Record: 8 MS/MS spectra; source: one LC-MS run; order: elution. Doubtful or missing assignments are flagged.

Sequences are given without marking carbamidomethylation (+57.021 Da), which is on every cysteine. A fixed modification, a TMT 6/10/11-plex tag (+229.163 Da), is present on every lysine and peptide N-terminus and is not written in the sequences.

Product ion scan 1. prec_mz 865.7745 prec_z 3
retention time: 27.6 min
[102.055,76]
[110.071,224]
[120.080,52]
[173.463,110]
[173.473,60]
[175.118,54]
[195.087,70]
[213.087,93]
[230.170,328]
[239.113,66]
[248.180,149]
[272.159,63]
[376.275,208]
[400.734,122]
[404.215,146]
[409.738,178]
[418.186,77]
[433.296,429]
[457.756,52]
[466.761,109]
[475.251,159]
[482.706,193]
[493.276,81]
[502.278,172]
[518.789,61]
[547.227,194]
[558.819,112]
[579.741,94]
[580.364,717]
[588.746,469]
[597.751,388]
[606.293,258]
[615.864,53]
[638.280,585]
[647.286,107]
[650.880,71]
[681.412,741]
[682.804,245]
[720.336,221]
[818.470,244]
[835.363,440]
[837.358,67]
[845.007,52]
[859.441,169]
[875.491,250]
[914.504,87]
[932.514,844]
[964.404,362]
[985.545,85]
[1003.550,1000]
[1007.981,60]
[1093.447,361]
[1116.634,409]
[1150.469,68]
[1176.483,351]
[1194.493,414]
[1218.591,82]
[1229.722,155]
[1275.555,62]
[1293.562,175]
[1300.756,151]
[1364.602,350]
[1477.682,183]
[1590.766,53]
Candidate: not identified

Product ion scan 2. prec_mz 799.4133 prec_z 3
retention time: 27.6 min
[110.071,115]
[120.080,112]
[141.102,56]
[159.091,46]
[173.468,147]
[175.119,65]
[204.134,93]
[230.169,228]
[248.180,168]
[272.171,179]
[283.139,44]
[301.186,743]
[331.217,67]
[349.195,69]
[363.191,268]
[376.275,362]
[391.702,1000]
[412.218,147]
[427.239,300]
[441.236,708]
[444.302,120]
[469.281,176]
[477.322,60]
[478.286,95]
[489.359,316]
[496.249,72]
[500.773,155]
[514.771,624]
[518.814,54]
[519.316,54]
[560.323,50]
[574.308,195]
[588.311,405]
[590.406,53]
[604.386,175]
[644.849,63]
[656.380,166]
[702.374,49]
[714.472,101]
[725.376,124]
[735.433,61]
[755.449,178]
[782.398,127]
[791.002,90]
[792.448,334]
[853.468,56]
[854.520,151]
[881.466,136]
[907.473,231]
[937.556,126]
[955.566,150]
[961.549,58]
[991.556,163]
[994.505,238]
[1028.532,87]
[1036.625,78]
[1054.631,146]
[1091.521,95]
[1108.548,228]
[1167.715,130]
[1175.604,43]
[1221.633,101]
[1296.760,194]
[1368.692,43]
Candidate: ETGAHGVFFLNSN(deam)GMDIK (95%)
Peak labels: [(376.275, "y1"), (489.359, "y2"), (604.386, "y3"), (792.448, "y5"), (907.473, "y6"), (994.505, "y7"), (1108.548, "y8"), (1221.633, "y9"), (1368.692, "y10"), (725.376, "b5"), (363.191, "b5²⁺"), (782.398, "b6"), (391.702, "b6²⁺"), (881.466, "b7"), (441.236, "b7²⁺"), (1028.532, "b8"), (514.771, "b8²⁺"), (1175.604, "b9"), (644.849, "b10²⁺"), (1091.521, "y8-NH3"), (331.217, "a1"), (853.468, "a7"), (110.071, "immonium H"), (120.080, "immonium F"), (230.169, "intact tag")]

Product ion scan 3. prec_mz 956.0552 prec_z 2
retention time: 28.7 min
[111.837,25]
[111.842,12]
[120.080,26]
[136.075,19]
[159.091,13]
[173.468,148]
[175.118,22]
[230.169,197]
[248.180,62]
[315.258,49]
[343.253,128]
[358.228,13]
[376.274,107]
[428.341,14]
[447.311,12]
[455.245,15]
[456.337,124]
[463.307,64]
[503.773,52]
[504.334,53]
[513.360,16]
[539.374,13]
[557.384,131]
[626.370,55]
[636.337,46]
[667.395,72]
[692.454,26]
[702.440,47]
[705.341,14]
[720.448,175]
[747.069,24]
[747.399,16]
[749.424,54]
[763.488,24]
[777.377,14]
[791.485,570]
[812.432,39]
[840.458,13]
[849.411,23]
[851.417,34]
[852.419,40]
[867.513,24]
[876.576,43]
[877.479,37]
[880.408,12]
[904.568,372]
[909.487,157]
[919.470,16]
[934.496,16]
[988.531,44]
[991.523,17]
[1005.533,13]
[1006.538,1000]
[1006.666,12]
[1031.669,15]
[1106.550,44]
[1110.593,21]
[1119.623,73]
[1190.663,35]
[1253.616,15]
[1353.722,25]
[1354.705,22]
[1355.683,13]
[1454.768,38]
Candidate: LLTYAIPPGEYSK as its M+1 isotope (99%)
Peak labels: [(376.274, "y1"), (463.307, "y2"), (626.370, "y3"), (812.432, "y5"), (909.487, "y6"), (455.245, "y6²⁺"), (1006.538, "y7"), (503.773, "y7²⁺"), (1119.623, "y8"), (1190.663, "y9"), (1353.722, "y10"), (1454.768, "y11"), (343.253, "b1"), (456.337, "b2"), (557.384, "b3"), (720.448, "b4"), (791.485, "b5"), (904.568, "b6"), (988.531, "y7-H2O"), (539.374, "b3-H2O"), (702.440, "b4-H2O"), (315.258, "a1"), (428.341, "a2"), (692.454, "a4"), (763.488, "a5"), (876.576, "a6"), (136.075, "immonium Y"), (230.169, "intact tag")]

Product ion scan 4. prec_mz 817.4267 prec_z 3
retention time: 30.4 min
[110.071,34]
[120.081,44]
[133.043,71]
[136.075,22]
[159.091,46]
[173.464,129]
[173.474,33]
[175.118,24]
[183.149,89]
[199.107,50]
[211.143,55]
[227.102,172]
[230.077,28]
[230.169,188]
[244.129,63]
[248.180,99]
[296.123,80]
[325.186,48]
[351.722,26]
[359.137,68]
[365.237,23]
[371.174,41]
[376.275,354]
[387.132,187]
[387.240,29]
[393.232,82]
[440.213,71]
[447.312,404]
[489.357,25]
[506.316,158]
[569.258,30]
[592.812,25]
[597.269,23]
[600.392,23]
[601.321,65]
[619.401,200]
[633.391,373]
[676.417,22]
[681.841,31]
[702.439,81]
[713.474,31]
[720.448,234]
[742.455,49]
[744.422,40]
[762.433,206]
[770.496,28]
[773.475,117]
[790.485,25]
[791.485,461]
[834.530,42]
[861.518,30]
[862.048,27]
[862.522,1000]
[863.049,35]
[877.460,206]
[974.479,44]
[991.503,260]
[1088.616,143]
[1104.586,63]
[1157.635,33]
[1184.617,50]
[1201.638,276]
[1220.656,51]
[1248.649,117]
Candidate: YLITAAPECPLNDEWAK as its M+1 isotope (90%)
Peak labels: [(376.275, "y1"), (447.312, "y2"), (633.391, "y3"), (762.433, "y4"), (877.460, "y5"), (991.503, "y6"), (1104.586, "y7"), (1201.638, "y8"), (601.321, "y8²⁺"), (393.232, "b1"), (506.316, "b2"), (619.401, "b3"), (720.448, "b4"), (791.485, "b5"), (862.522, "b6"), (1088.616, "b8"), (1248.649, "b9"), (744.422, "y4-H2O"), (974.479, "y6-NH3"), (1184.617, "y8-NH3"), (592.812, "y8-NH3²⁺"), (702.439, "b4-H2O"), (773.475, "b5-H2O"), (365.237, "a1"), (834.530, "a6"), (1220.656, "a9"), (183.149, "int PL-CO"), (199.107, "int PE-CO"), (211.143, "int PL"), (227.102, "int PE"), (230.077, "int ND"), (244.129, "int TAA"), (325.186, "int PLN"), (371.174, "int CPL"), (387.132, "int PEC"), (440.213, "int PLND"), (569.258, "int PLNDE"), (597.269, "int PECPL"), (133.043, "immonium C(cam)"), (136.075, "immonium Y"), (159.091, "immonium W"), (230.169, "intact tag")]

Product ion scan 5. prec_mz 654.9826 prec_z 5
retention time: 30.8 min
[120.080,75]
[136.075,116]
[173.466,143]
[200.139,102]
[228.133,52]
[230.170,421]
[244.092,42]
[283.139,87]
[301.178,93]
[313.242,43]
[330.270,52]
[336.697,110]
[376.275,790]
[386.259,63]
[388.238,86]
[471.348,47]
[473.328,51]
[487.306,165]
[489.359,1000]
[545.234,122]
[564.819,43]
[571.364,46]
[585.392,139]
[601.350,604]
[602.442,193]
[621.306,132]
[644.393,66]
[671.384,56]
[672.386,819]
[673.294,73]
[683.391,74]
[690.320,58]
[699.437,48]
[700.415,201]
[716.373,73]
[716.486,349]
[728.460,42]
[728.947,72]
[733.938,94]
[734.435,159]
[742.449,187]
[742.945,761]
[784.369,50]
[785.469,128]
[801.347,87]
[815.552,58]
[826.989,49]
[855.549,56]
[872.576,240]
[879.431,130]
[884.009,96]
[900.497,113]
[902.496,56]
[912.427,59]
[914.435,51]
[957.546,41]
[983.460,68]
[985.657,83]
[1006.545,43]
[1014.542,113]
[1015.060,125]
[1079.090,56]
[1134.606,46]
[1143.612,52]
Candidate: ASVNALN(deam)NLKPANFDQQLGVNIIK as its M+1 isotope (80%); ASVNALNN(deam)LKPANFDQQLGVNIIK as its M+1 isotope (5%)
Peak labels under the best match: [(376.275, "y1"), (489.359, "y2"), (602.442, "y3"), (716.486, "y4"), (815.552, "y5"), (872.576, "y6"), (985.657, "y7"), (388.238, "b2"), (487.306, "b3"), (601.350, "b4"), (672.386, "b5"), (785.469, "b6"), (900.497, "b7"), (1014.542, "b8"), (742.945, "b10²⁺"), (826.989, "b12²⁺"), (884.009, "b13²⁺"), (957.546, "b14²⁺"), (1015.060, "b15²⁺"), (1079.090, "b16²⁺"), (471.348, "y2-H2O"), (855.549, "y6-NH3"), (733.938, "b10-H2O²⁺"), (734.435, "b10-NH3²⁺"), (1006.545, "b15-NH3²⁺"), (1134.606, "b17-NH3²⁺"), (644.393, "a5"), (200.139, "int NL-CO"), (228.133, "int NL"), (244.092, "int DQ"), (283.139, "int PAN"), (545.234, "int PANFD"), (585.392, "int NLK"), (673.294, "int PANFDQ"), (700.415, "int N(deam)NLK"), (120.080, "immonium F"), (230.170, "intact tag")]

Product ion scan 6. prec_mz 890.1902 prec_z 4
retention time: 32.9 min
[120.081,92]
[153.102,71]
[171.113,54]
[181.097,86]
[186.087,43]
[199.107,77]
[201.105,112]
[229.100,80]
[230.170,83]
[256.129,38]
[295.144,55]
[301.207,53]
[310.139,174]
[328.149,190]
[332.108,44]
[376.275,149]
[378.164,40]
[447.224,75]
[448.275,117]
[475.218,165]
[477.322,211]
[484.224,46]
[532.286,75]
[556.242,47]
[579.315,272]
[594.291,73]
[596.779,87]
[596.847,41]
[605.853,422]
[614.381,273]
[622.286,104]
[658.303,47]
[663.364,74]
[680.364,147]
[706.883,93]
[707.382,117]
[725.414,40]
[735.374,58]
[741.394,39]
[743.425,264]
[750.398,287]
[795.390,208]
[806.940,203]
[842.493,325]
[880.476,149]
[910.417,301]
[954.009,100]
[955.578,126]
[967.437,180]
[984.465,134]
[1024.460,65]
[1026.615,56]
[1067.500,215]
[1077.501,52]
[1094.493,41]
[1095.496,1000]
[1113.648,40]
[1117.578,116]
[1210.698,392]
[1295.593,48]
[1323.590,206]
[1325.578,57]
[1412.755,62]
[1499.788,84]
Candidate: AFMTDDGQPMPTEFFLSSDPSAIVEHTK as its M+1 isotope (99%)
Peak labels: [(376.275, "y1"), (477.322, "y2"), (614.381, "y3"), (743.425, "y4"), (842.493, "y5"), (955.578, "y6"), (1026.615, "y7"), (1113.648, "y8"), (1210.698, "y9"), (605.853, "y9²⁺"), (663.364, "y10²⁺"), (1412.755, "y11"), (706.883, "y11²⁺"), (1499.788, "y12"), (750.398, "y12²⁺"), (806.940, "y13²⁺"), (880.476, "y14²⁺"), (954.009, "y15²⁺"), (1117.578, "y18²⁺"), (301.207, "b1"), (448.275, "b2"), (579.315, "b3"), (680.364, "b4"), (795.390, "b5"), (910.417, "b6"), (967.437, "b7"), (1095.496, "b8"), (1323.590, "b10"), (725.414, "y4-H2O"), (596.847, "y9-H2O²⁺"), (741.394, "y12-H2O²⁺"), (1067.500, "a8"), (1295.593, "a10"), (171.113, "int PT-CO"), (181.097, "int PT-H2O"), (186.087, "int GQ"), (199.107, "int PT"), (201.105, "int PM-CO"), (229.100, "int PM"), (256.129, "int PSA"), (295.144, "int FF"), (310.139, "int PTE-H2O"), (328.149, "int PTE"), (332.108, "int TDD"), (378.164, "int TEF"), (475.218, "int PTEF"), (556.242, "int PMPTE"), (622.286, "int PTEFF"), (735.374, "int PTEFFL"), (120.081, "immonium F"), (230.170, "intact tag"), (707.382, "y11²⁺ M+1")]

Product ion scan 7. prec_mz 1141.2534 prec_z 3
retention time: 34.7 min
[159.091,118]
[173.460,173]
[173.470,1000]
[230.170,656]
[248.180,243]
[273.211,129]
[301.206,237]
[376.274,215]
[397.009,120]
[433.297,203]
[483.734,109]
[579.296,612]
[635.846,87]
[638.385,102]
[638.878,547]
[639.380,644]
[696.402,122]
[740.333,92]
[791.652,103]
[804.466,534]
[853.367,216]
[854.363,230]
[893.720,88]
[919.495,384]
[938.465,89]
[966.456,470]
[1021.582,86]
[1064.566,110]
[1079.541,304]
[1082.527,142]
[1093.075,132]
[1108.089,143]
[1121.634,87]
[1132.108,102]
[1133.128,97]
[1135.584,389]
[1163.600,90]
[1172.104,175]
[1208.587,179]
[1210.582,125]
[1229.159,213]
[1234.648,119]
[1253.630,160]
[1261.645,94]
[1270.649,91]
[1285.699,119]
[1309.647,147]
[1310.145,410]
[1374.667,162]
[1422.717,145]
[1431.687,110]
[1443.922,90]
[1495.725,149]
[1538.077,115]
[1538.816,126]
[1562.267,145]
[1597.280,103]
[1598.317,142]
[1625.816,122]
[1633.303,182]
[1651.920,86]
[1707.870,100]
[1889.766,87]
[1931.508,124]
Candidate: AYDCNIIESTTSWLFDKN(deam)EIEGK (99%)
Peak labels: [(376.274, "y1"), (433.297, "y2"), (804.466, "y5"), (919.495, "y6"), (638.878, "y7²⁺"), (696.402, "y8²⁺"), (1651.920, "y10"), (1172.104, "y16²⁺"), (301.206, "b1"), (579.296, "b3"), (853.367, "b5"), (966.456, "b6"), (1079.541, "b7"), (1208.587, "b8"), (1309.647, "b18²⁺"), (1163.600, "y16-NH3²⁺"), (273.211, "a1"), (938.465, "a6"), (1135.584, "p-NH3³⁺"), (159.091, "immonium W"), (230.170, "intact tag"), (639.380, "y7²⁺ M+1"), (854.363, "b5 M+1"), (1310.145, "b18²⁺ M+1")]

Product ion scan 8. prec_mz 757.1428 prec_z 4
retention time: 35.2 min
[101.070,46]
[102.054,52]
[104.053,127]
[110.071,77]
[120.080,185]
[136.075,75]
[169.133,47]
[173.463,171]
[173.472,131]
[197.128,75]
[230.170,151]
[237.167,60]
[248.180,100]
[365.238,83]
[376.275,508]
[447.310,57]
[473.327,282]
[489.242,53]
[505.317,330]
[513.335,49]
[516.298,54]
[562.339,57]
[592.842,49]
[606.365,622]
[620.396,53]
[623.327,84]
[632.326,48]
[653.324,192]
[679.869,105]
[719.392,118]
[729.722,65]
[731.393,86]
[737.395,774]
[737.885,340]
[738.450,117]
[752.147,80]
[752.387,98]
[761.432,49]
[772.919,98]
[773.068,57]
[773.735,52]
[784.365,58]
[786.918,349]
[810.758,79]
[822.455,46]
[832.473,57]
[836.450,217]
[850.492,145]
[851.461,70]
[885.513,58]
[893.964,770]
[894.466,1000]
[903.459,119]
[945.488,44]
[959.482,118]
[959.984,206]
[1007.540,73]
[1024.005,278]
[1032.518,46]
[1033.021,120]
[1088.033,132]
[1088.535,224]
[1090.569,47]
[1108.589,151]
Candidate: ECLVYLTHLDVVDMEQIMTEK as its M+1 isotope (99%)
Peak labels: [(376.275, "y1"), (505.317, "y2"), (606.365, "y3"), (850.492, "y5"), (632.326, "b3"), (731.393, "b4"), (1007.540, "b6"), (1108.589, "b7"), (623.327, "b8²⁺"), (679.869, "b9²⁺"), (786.918, "b11²⁺"), (836.450, "b12²⁺"), (893.964, "b13²⁺"), (959.482, "b14²⁺"), (1024.005, "b15²⁺"), (1088.033, "b16²⁺"), (719.392, "y4-H2O"), (832.473, "y5-H2O"), (1090.569, "b7-H2O"), (752.387, "p-H2O⁴⁺"), (101.070, "immonium Q"), (102.054, "immonium E"), (104.053, "immonium M"), (110.071, "immonium H"), (136.075, "immonium Y"), (230.170, "intact tag"), (894.466, "b13²⁺ M+1"), (959.984, "b14²⁺ M+1"), (1088.535, "b16²⁺ M+1")]

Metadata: In terms of species, the sample is from Thermochaetoides thermophila. Sample conditions: strain: CGMCC 3.17990; material: mycelium; medium: CCM medium; time: 3 days growth; temperature: 30, 50 and 55 °C mixed in one TMT set; fraction: 18. Proteins were cut into peptides with trypsin. Fragmentation: HCD; instrument: Q Exactive Plus.